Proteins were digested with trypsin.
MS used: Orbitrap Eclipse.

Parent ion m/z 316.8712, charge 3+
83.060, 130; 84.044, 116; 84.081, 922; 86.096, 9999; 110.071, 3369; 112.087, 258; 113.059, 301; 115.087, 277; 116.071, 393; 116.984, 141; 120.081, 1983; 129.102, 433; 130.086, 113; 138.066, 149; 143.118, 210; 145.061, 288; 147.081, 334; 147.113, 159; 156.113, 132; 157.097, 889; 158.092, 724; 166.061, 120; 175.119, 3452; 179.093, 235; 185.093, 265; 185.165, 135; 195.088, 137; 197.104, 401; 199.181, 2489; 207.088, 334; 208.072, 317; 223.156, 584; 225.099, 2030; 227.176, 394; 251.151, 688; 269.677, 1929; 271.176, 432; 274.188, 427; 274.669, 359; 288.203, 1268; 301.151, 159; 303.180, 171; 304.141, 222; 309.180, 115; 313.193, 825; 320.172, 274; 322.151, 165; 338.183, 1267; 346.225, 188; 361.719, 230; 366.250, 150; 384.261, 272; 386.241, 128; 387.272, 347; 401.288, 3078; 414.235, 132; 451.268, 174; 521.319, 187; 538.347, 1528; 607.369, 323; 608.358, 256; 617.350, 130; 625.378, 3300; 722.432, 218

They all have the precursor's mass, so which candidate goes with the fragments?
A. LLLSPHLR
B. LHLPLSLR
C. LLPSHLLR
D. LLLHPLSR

C. The matched b and y ions number 5 for A, 3 for B, 10 for C and 4 for D.

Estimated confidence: 99%
Fragment ions: 86.096 = immonium L/I, 175.119 = y1, 110.071 = immonium H, 625.378 = y5, 401.288 = y3, 199.181 = a2, 225.099 = internal SH, 269.677 = y4++, 538.347 = y4, 288.203 = y2, 338.183 = internal SHL, 157.097 = internal PS-CO, 313.193 = y5++, 158.092 = y1-NH3, 251.151 = internal HL, 223.156 = internal HL-CO, 271.176 = y2-NH3, 197.104 = internal SH-CO, 227.176 = b2, 207.088 = internal SH-H2O, 607.369 = y5-H2O, 320.172 = internal SHL-H2O, 384.261 = y3-NH3, 185.093 = internal PS, 112.087 = immonium R-NH3, 608.358 = y5-NH3, 361.719 = y6++, 304.141 = internal PSH-H2O, 722.432 = y6, 521.319 = y4-NH3, 451.268 = internal SHLL, 322.151 = internal PSH